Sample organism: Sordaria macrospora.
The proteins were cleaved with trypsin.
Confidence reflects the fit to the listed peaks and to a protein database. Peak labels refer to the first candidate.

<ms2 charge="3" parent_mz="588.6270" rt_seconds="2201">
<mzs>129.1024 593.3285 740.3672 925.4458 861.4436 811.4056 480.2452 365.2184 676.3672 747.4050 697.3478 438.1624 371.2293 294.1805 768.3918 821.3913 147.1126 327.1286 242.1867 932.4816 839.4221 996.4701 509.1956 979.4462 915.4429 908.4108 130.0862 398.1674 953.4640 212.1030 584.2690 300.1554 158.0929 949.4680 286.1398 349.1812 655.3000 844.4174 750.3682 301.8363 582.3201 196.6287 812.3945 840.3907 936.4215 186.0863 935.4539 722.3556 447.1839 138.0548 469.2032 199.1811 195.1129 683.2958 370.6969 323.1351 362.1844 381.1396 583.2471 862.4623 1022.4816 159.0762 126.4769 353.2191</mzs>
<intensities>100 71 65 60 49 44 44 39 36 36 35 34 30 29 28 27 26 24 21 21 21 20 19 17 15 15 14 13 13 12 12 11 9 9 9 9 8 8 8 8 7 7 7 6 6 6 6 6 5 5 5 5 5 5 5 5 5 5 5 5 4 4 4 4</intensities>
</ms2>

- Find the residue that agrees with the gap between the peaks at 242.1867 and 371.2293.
  The gap comes to 129.0426. The residue that fits is glutamate (E), residue mass 129.0426.

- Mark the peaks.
  129.1024 -> y(1)-H2O, 130.0862 -> y(1)-NH3, 147.1126 -> y(1), 158.0929 -> internal AN-CO, 186.0863 -> internal AN, 212.1030 -> internal PN, 242.1867 -> b(2), 294.1805 -> y(2), 300.1554 -> internal LDA, 327.1286 -> internal PND, 349.1812 -> b(6)++, 353.2191 -> b(3)-H2O, 365.2184 -> y(3), 371.2293 -> b(3), 398.1674 -> internal PNDA, 469.2032 -> internal PNDAA, 480.2452 -> y(4), 582.3201 -> b(5), 583.2471 -> internal PNDAAN, 593.3285 -> y(5), 676.3672 -> y(6)-CH4SO, 697.3478 -> b(6), 722.3556 -> y(6)-H2O, 740.3672 -> y(6), 747.4050 -> y(7)-CH4SO, 750.3682 -> b(7)-H2O, 768.3918 -> b(7), 811.4056 -> y(7), 839.4221 -> b(8), 861.4436 -> y(8)-CH4SO, 908.4108 -> y(8)-NH3, 925.4458 -> y(8), 932.4816 -> y(9)-CH4SO, 935.4539 -> b(9)-H2O, 953.4640 -> b(9), 979.4462 -> y(9)-NH3, 996.4701 -> y(9)

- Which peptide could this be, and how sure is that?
  LKEPNDAANAM[+15.9949]LDAFK
P(correct): 99%

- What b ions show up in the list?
  b2, b3, b5, b6, b7, b8 and b9.

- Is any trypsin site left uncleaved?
  Missed after K2; count 1.

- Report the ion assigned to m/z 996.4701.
  m/z 996.4701 is y(9): the last 9 residues (ANAMLDAFK), charge 1+.